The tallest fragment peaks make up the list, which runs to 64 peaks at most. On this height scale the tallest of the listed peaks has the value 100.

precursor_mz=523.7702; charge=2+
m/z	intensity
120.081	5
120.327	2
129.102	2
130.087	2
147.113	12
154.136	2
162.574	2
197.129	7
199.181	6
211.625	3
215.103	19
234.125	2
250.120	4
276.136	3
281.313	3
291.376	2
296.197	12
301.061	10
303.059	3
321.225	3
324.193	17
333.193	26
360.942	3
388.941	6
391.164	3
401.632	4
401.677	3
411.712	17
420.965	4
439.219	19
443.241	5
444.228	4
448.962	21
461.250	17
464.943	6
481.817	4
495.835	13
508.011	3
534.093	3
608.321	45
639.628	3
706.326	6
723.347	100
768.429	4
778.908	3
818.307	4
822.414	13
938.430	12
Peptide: [Gln->pyro-Glu]-QLVDFQWK
Assignment confidence: firm, 99%
Molecular formula: C51H71N11O13 | Mass error: +2.4 ppm | Matched intensity: 71% | Taxon: Homo sapiens | Order taken from the database: Q1-L2
Interpreted peaks:
m/z 147.113: y1 +K
m/z 333.193: y2 +W
m/z 461.250: y3 +Q
m/z 608.321: y4 +F
m/z 723.347: y5 +D
m/z 822.414: y6 +V
m/z 411.712: y6++
m/z 324.193: b3 +[Gln->pyro-Glu]-QLV
m/z 439.219: b4 +D
m/z 129.102: y1-H2O
m/z 130.087: y1-NH3
m/z 443.241: y3-H2O
m/z 444.228: y3-NH3
m/z 706.326: y5-NH3
m/z 197.129: a2
m/z 296.197: a3
m/z 215.103: internal-VD
m/z 276.136: internal-FQ
m/z 391.164: internal-DFQ
m/z 120.081: immonium F

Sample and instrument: Organism of origin: Homo sapiens. Ion dissociation was performed by HCD.